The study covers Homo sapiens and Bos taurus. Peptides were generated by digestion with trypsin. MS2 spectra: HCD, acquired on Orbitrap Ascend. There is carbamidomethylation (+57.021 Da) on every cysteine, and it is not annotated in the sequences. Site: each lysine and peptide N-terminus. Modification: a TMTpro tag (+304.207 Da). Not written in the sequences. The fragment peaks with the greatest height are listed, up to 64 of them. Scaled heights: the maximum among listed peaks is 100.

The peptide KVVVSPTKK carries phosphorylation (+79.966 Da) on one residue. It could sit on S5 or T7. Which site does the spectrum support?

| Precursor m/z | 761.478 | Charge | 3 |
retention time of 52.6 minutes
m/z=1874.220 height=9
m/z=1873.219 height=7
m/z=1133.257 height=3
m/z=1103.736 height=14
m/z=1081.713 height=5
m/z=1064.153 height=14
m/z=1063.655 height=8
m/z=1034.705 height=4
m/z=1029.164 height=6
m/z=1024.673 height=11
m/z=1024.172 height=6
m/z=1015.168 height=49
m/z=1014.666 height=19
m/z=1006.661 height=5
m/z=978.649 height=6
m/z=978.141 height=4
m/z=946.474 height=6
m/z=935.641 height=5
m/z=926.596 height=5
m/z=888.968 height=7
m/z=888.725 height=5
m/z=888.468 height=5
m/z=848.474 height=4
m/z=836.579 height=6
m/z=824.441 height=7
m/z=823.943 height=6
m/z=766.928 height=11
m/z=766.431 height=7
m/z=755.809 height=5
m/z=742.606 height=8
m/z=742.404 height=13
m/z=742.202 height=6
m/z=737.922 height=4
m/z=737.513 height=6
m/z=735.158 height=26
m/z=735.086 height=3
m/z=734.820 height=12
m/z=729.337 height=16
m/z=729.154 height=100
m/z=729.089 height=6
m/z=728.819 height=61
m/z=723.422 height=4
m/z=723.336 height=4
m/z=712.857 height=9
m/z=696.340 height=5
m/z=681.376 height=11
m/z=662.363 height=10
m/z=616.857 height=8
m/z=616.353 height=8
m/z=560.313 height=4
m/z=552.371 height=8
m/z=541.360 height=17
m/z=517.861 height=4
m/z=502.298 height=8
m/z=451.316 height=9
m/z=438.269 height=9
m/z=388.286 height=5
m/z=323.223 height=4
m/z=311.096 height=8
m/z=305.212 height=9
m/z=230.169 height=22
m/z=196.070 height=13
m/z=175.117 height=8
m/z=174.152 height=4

y4^2 at 541.360 and y4 at 1081.713 can be explained by S5 but not by T7. The modification is placed on S5, which gives KVVVS[+79.9663]PTKK.

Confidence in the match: confident
Ions assigned: 305.212 tag ion, 451.316 y1, 517.861 b4^2, 541.360 y4^2, 552.371 b5-H3PO4^2, 616.353 y5-NH3^2, 616.857 y5-NH3^2 isotope, 728.819 prec-H3PO4^3, 729.154 prec-H3PO4^3 isotope, 737.513 b1, 755.809 prec-NH3^3, 836.579 b2, 935.641 b3, 1034.705 b4, 1081.713 y4, 1103.736 b5-H3PO4